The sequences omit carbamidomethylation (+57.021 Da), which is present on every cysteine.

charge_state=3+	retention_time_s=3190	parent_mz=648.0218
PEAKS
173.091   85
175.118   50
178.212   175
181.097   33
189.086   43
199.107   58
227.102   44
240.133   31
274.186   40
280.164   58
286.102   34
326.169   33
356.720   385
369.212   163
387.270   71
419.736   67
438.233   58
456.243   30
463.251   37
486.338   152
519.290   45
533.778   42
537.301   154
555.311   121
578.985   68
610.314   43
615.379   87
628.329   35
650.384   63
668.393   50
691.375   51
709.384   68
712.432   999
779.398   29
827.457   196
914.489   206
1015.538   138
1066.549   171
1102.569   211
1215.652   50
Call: TAPTVASVLSTSDPEVIVR
Estimated confidence: 0.99
Molecular formula: C84H144N22O30 | Share of listed intensity explained: 75% | Bond coverage: 13 of 18 | Protein: Decaprenylphosphoryl-beta-D-ribose oxidase (dprE1, A0R607) | Position in protein: 19-37 | Organism: Mycolicibacterium smegmatis | Residues the ladder does not order: T1-A2, P3-S7
Fragment assignments:
175.12,y1
274.19,y2
387.27,y3
486.34,y4
615.38,y5
712.43,y6
356.72,y6++
827.46,y7
914.49,y8
1015.54,y9
1102.57,y10
1215.65,y11
173.09,b2
628.33,b7
610.31,b7-H2O
709.38,b8-H2O
181.10,int. PT-H2O
189.09,int. ST
199.11,int. PT
227.10,int. PE
326.17,int. PEV
369.21,int. APTV
456.24,int. PTVAS
555.31,int. PTVASV

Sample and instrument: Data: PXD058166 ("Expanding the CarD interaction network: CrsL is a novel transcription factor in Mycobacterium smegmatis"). In terms of species, the sample is from Mycolicibacterium smegmatis. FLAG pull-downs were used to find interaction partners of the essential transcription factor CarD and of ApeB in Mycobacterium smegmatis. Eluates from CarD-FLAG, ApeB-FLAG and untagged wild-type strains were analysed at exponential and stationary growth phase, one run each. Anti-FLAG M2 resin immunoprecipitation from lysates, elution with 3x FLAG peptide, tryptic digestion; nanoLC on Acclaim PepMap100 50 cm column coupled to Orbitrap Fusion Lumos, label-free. Recorded for this sample: material: cells; genotype: wild type (untagged); time: stationary phase (24 h); medium: Middlebrook 7H9 with 0.2% glycerol and 0.05% Tween 80; extract: anti-FLAG immunoprecipitation eluate. The digest was prepared with trypsin. Which instrument and fragmentation? Orbitrap Fusion Lumos and HCD.